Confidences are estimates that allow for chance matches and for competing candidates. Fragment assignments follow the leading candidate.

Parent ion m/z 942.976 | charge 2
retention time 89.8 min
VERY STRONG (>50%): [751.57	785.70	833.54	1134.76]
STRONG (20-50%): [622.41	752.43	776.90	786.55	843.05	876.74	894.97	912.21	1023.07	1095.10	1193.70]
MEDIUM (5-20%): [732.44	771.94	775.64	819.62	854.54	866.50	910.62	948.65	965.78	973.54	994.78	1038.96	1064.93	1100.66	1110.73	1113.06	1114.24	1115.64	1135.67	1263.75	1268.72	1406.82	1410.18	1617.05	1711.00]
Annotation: [(785.70, "y13++"), (751.57, "y6"), (1134.76, "b10"), (843.05, "y14++"), (752.43, "y6 iso1"), (622.41, "y5"), (1711.00, "b15"), (1135.67, "b10 iso1"), (866.50, "y7"), (948.65, "y8-NH3"), (1263.75, "b11")]
Match: LSDFTLSRVDETFAQR
Reliability: 90%
Modified residues: none
Formula: C82H129N23O28
Theoretical neutral mass: 1883.9377 Da
Cleavages seen: 6 of 15
Observed mass: 1883.937 Da
Stretches of unproven order: L1-S2, F4-V9, T12-Q15

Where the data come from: The sample was taken from Haloferax volcanii. Sample conditions: material: cytoplasmic extract, nickel affinity eluate; extract: His6-tag co-affinity isolation, tryptic digest. Proteolysis: trypsin. The instrument was LTQ Orbitrap Velos, and the fragmentation method was CID. Expect fragment mass errors of up to 0.5 m/z.